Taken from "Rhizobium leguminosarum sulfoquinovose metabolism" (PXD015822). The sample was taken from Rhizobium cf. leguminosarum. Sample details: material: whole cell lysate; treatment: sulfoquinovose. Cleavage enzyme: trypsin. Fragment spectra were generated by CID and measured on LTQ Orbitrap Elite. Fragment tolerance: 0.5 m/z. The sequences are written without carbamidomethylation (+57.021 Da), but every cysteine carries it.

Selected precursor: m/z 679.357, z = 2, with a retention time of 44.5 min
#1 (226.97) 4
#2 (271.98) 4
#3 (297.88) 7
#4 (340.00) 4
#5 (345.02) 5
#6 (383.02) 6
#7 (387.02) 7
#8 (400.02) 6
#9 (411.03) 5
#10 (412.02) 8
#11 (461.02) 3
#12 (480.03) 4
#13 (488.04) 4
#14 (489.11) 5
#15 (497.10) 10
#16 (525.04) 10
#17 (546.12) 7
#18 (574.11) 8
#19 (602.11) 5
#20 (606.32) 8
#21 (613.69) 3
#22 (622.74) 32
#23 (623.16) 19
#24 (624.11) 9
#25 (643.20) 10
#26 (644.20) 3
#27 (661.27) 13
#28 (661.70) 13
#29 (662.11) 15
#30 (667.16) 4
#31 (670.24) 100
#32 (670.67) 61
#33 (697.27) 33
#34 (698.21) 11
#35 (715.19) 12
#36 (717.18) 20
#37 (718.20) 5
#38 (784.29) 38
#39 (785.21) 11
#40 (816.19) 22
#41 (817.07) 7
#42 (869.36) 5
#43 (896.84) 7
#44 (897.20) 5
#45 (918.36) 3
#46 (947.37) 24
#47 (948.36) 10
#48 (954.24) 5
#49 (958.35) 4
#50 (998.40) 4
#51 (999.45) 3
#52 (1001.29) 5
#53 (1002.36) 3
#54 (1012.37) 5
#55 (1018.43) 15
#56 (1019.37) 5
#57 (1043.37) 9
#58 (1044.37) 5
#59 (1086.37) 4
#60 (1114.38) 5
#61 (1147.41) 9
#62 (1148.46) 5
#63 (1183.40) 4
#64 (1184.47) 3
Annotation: y2+ +PR at 271.98, y3+ +Q at 400.02, y6+ +PSI at 697.27, y7+ +S at 784.29, y8+ +Y at 947.37, y9+ +A at 1018.43, y10+ +E at 1147.41, y11++ +P at 622.74, b3+ +LPE at 340.00, b4+ +A at 411.03, b5+ +Y at 574.11, b6+ +S at 661.27, b9+ +PSI at 958.35, b10+ +Q at 1086.37, b11+ +P at 1183.40, b6-H2O+ at 643.20, a5+ at 546.12, precursor-H2O++ at 670.24, b6-H2O+ iso1 at 644.20, y6+ iso1 at 698.21, y7+ iso1 at 785.21, y8+ iso1 at 948.36, y9+ iso1 at 1019.37, y10+ iso1 at 1148.46, b11+ iso1 at 1184.47
Best match: LPEAYSPSIQPR (confident)
Modified residues: none
Matched intensity: 52%
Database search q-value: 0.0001
Observed mass: 1356.699 Da